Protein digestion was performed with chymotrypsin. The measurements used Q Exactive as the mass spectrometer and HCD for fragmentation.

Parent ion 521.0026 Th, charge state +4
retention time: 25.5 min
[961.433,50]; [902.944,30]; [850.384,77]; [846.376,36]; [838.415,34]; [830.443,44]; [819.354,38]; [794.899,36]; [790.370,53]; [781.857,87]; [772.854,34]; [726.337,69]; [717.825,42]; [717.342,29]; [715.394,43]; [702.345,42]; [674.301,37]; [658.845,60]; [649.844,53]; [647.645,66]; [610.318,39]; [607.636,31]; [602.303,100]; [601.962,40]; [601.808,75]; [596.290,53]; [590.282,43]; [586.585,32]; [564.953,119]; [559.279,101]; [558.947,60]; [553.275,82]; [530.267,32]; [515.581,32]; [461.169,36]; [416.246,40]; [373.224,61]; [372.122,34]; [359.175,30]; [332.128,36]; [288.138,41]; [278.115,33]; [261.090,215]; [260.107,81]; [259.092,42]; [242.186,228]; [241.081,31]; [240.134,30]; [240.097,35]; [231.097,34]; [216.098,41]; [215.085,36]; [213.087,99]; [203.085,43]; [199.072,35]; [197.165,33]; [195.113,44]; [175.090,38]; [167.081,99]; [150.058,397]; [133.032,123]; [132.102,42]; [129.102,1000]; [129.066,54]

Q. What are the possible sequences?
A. LKMAEEKTEAAKEESQQM
Estimated probability: 99%

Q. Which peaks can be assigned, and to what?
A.
- 150.06: y(1)
- 242.19: b(2)
- 260.11: y(2)-H2O
- 261.09: y(2)-NH3
- 278.12: y(2)
- 332.13: internal-MAE
- 373.22: b(3)
- 461.17: internal-MAEE
- 530.27: b(14)^3+
- 559.28: b(15)^3+
- 601.81: b(11)^2+
- 601.96: b(16)^3+
- 702.35: b(6)
- 794.90: b(14)^2+
- 819.35: y(14)^2+
- 830.44: b(7)
- 838.42: b(15)^2+
- 846.38: y(15)-NH3^2+

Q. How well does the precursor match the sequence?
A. Error -0.2 ppm vs. calculated m/z 521.0027.

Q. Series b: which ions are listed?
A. b2, b3, b6, b7, b11, b14, b15 and b16.

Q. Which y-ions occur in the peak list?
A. y1, y2 and y14.

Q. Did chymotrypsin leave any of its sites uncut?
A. 1, located after L1.